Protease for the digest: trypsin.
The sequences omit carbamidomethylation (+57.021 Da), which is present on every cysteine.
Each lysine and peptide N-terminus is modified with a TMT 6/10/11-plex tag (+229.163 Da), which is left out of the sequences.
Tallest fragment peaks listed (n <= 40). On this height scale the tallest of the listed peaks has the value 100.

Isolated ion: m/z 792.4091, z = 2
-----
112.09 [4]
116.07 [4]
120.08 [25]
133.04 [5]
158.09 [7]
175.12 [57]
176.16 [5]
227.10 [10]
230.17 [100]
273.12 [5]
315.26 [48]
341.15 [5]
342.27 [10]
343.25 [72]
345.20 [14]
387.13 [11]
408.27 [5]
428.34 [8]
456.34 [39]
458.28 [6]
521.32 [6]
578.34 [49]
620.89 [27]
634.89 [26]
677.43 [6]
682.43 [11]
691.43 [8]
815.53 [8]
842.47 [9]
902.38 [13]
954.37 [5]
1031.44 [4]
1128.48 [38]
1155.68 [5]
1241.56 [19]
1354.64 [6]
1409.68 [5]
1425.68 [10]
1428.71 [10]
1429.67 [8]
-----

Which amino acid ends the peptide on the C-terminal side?
Arginine (R).

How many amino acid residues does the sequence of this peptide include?
Number of residues: 11.

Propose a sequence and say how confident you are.
ILPECFSFADR 0.99

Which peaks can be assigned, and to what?
* 230.17 = intact tag
* 343.25 = b1
* 175.12 = y1
* 315.26 = a1
* 456.34 = b2
* 1128.48 = y9
* 120.08 = imm F
* 1241.56 = y10
* 902.38 = y7
* 387.13 = int PEC
* 682.43 = b4
* 227.10 = int PE
* 842.47 = b5
* 428.34 = a2
* 158.09 = y1-NH3
* 273.12 = y2-NH3
* 133.04 = imm C(cam)
* 112.09 = imm R-NH3
* 1031.44 = y8